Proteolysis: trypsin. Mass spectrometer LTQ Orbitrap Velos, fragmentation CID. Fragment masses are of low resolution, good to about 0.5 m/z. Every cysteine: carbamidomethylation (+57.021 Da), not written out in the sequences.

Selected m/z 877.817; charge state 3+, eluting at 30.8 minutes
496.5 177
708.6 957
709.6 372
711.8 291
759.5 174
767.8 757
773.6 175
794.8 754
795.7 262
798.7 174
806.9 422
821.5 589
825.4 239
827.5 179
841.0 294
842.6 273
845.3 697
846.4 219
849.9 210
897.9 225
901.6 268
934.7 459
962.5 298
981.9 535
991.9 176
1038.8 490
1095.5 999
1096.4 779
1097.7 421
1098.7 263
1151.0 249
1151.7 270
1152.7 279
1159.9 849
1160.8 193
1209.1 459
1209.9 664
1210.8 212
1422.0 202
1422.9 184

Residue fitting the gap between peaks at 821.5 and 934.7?
Peak-to-peak difference 113.2; matches leucine or isoleucine (L/I), residue mass 113.1.

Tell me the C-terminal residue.
K = lysine.

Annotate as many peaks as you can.
y4 (496.5), y6 +PD (708.6), y7 +I (821.5), y8 +L (934.7), y9 +Y (1097.7), y12 +PNI (1422.0), y13^2+ +R[+10.0083] (794.8), y14^2+ +T (845.3), y15^2+ +L (901.6), y16^2+ +C (981.9), y17^2+ +N (1038.8), y18^2+ +N (1095.5), y19^2+ +Q (1159.9), y19^3+ (773.6), y20^2+ +V (1209.1), y20^3+ (806.9), b14^2+ (849.9), b16^2+ +LI (962.5), y12^2+ or b12^2+ (711.8), b13^2+ or y19-H2O^3+ (767.8), y6 M+1 (709.6), y9 M+1 (1098.7), y12 M+1 (1422.9)

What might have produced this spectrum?
* TLVQNNCLTR[+10.0083]PNIYLIPDIDLK[+8.0142] (99%)

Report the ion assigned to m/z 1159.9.
The ion observed at m/z 1159.9 is y19^2+. It represents the last 19 residues (QNNCLTRPNIYLIPDIDLK), charge 2+.

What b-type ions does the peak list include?
b14 and b16.

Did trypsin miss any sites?
There are none.